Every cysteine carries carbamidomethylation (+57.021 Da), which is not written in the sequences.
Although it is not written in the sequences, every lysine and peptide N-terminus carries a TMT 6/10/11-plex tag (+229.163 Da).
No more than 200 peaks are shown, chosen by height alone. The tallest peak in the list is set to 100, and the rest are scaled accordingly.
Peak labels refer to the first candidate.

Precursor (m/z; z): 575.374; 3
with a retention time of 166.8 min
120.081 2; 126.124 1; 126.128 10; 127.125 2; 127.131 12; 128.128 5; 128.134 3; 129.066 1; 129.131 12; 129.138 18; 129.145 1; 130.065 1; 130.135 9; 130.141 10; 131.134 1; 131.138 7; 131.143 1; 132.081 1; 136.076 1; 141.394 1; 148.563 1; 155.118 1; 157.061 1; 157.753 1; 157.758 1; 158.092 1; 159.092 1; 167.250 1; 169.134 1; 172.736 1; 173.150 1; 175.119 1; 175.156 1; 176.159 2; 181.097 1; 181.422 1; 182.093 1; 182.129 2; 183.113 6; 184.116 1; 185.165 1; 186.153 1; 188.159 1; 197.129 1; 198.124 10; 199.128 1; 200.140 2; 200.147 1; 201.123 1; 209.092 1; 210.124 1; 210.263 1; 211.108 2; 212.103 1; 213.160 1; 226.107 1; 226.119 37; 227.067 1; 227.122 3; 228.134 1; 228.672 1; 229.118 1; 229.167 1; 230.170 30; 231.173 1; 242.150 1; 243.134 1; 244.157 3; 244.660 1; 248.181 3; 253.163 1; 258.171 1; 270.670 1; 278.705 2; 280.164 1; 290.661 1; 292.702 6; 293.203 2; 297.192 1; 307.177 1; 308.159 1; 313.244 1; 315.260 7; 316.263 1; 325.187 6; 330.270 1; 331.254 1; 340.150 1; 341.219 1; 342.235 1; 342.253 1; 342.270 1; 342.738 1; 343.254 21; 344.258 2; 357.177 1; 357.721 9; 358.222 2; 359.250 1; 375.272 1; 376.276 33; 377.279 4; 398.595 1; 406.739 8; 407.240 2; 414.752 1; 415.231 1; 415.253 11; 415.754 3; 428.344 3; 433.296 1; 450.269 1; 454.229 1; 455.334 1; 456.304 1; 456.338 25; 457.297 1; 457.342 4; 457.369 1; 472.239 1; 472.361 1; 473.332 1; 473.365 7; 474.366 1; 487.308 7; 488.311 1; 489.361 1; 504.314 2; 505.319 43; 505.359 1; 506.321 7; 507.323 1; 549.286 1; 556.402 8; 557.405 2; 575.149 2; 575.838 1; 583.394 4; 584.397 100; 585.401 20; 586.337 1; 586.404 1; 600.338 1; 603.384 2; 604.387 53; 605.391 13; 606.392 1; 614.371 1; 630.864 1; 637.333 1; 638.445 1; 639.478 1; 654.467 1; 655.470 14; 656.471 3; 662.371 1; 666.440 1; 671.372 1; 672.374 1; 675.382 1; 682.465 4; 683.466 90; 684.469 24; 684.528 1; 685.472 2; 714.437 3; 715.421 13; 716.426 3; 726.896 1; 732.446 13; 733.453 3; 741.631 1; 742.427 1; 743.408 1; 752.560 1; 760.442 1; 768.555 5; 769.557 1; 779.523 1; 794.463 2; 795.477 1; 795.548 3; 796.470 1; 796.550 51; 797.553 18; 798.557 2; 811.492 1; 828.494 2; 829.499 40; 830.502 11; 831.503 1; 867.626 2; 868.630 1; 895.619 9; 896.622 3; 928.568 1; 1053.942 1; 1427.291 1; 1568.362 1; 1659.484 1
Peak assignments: b3 = 584.397, b4 = 683.466, y3 = 604.387, b5 = 796.550, y2 = 505.319, y5 = 829.499, int PQ = 226.119, y1 = 376.276, whole tag = 230.170, b2 = 456.338, b4 13C = 684.469, b1 = 343.254, b3 13C = 585.401, b5 13C = 797.553, tag reporter = 129.138, a4 = 655.470, y3 13C = 605.391, y4-NH3 = 715.421, y4 = 732.446, tag reporter = 127.131, tag reporter = 129.131, y5^2 = 415.253, y5 13C = 830.502, int PQ-CO = 198.124, tag reporter = 126.128, tag reporter = 130.141, y4-H2O^2 = 357.721, tag reporter = 130.135, b6 = 895.619, y5-NH3^2 = 406.739, a3 = 556.402, tag reporter = 131.138, y2-H2O = 487.308, y2 13C = 506.321, a1 = 315.260, int VPQ = 325.187, a5 = 768.555, tag reporter = 128.128, b2 13C = 457.342, y1 13C = 377.279, a2 = 428.344, int PQ 13C = 227.122, y5^2 13C = 415.754, y4-H2O = 714.437, tag reporter = 128.134, b6 13C = 896.622, a4 13C = 656.471, y2-H2O^2 = 244.157, y4-NH3 13C = 716.426, y4 13C = 733.453, tag reporter = 127.125, int QV-CO = 200.140, b1 13C = 344.258, b4 13C2 = 685.472, y5-NH3^2 13C = 407.240, a3 13C = 557.405, int VE-H2O = 211.108, a6 = 867.626, y4-H2O^2 13C = 358.222, b5 13C2 = 798.557, whole tag 13C = 231.173, int PQVE = 454.229, y5 13C2 = 831.503, a5 13C = 769.557, y2-H2O 13C = 488.311, int LQV = 341.219, int LQ = 242.150, b4-NH3 = 666.440, b3 13C2 = 586.404, y6 = 928.568, y5-H2O = 811.492, int QV = 228.134, a6 13C = 868.630, y3 13C2 = 606.392, y2^2 = 253.163, tag reporter = 126.124, int VP-CO = 169.134, tag reporter = 131.143, a1 13C = 316.263, int VL-CO = 185.165, int VE = 229.118, int QVE = 357.177, int VP = 197.129, y1-NH3 = 359.250, b5-NH3 = 779.523, y2 13C2 = 507.323, int VL = 213.160, int PQ-CO 13C = 199.128, int VE-CO = 201.123, y2-H2O^2 13C = 244.660, tag reporter = 129.145, tag reporter = 131.134
Call: LLQVLVPQVEK (high)
Molecular formula: C75[13C]8H144N16[15N]2O20; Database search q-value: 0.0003; Source protein: Protein HID1 (HID1, Q8IV36); Residues: 700-710; Taxon: Homo sapiens

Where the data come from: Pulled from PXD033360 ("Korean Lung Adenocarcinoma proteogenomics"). The biological source of the sample is Homo sapiens. Experimental condition: material: lung tissue; clinical group: never-smoker lung adenocarcinoma without EGFR or ALK alteration; extract: tryptic peptides, high-pH reversed-phase fraction, global proteome; fraction: 5. Enzyme: trypsin. Instrument: Q Exactive (fragmentation by HCD).